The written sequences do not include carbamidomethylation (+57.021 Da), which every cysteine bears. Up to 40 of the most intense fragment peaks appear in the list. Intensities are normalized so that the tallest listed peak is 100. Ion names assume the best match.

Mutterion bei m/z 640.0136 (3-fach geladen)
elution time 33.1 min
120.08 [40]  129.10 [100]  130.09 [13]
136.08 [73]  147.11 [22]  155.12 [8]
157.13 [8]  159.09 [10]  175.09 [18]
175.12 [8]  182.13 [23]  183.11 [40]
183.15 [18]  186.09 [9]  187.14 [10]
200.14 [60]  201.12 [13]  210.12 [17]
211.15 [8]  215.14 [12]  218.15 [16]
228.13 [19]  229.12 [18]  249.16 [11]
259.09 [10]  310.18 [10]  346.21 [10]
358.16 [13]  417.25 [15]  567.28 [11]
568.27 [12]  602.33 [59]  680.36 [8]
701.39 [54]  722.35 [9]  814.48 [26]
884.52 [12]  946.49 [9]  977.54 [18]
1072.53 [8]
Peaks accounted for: y1-H2O 129.10, y1-NH3 130.09, imm Y 136.08, y1 147.11, int(GQ) 186.09, a2 200.14, y2-NH3 201.12, b2-H2O 210.12, y2 218.15, b2 228.13, int(VE) 229.12, int(EE) 259.09, b3-NH3 310.18, y3 346.21, int(VEE) 358.16, y4 417.25, b5-H2O 567.28, b5-NH3 568.27, y6 602.33, b6-H2O 680.36, y7 701.39, y8 814.48, y9 977.54
Proposed peptide: QVVEELDKYIVGQAQAK, high
Mods: none
Elemental formula: C85H140N22O28
Explained intensity: 71%
Backbone bonds with an ion: 9 of 16
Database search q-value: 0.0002
Residues whose order the peaks leave open: Q1-V2, V3-K8, G12-Q13

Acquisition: Digestion: trypsin. The measurements used Q Exactive HF as the mass spectrometer and HCD for fragmentation.